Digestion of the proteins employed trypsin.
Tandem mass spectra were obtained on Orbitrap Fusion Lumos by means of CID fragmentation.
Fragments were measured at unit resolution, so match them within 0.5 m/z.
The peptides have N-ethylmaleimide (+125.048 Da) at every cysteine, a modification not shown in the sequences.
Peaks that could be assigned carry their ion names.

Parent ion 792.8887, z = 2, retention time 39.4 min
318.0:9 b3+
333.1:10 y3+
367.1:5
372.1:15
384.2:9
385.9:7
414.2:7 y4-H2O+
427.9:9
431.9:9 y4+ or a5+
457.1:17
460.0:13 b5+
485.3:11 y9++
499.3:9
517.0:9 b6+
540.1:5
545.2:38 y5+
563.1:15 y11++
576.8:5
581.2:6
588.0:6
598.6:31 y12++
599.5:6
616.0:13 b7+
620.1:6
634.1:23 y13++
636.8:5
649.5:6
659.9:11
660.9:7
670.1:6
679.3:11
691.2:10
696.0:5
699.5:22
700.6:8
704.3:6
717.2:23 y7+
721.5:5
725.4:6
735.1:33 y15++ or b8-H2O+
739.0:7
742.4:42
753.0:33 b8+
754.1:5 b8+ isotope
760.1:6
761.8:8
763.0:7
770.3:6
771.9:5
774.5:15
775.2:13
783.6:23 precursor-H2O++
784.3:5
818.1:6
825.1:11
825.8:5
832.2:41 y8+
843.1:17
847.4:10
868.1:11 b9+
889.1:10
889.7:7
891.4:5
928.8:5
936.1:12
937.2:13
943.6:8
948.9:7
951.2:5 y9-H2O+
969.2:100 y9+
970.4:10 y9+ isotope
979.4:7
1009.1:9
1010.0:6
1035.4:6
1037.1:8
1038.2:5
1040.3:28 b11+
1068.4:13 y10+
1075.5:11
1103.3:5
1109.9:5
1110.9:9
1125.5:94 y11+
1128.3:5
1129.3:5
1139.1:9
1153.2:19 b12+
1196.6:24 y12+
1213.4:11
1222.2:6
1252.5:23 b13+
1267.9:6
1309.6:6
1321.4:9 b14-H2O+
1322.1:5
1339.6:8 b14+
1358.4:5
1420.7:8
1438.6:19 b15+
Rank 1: DAMAAGVHDGDIVSVK
Estimated confidence: high, 99%
Competing matches: none
Modified residues: none
Elemental formula: C66H109N19O24S
Precursor error: +0.9 ppm
Share of listed intensity explained: 55%
Measured neutral mass: 1583.763 Da